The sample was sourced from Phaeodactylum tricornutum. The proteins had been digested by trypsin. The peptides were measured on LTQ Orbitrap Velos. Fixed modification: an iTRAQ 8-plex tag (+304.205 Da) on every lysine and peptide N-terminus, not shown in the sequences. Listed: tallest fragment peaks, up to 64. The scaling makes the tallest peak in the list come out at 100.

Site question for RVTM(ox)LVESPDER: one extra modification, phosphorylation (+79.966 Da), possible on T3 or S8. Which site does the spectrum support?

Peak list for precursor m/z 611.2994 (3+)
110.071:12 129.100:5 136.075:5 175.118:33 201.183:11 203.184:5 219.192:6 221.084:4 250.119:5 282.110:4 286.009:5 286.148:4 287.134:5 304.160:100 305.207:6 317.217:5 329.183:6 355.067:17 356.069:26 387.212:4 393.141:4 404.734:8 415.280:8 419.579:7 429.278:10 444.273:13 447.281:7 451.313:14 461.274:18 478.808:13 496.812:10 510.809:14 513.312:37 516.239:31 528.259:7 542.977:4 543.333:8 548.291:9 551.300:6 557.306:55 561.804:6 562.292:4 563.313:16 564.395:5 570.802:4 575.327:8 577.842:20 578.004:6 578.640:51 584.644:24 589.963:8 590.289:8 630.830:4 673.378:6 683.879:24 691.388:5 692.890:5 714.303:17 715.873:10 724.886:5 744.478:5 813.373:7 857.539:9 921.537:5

The evidence from b4^2 at 404.734, b5^2 at 461.274 and b6^2 at 510.809 fits S8 and not T3. The site turns out to be S8: RVTM(ox)LVES(ph)PDER.

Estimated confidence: 0.99
Peak assignments:
y1: 175.118
y2-18: 286.148
y2-17: 287.134
y2: 304.160
b4^2: 404.734
b5^2: 461.274
b6^2: 510.809
y4: 516.239
b7^2: 575.327
precursor-98^3: 578.640
precursor-64^3: 589.963
y6-98: 714.303
b10-98^2: 715.873
y7-98: 813.373
b5: 921.537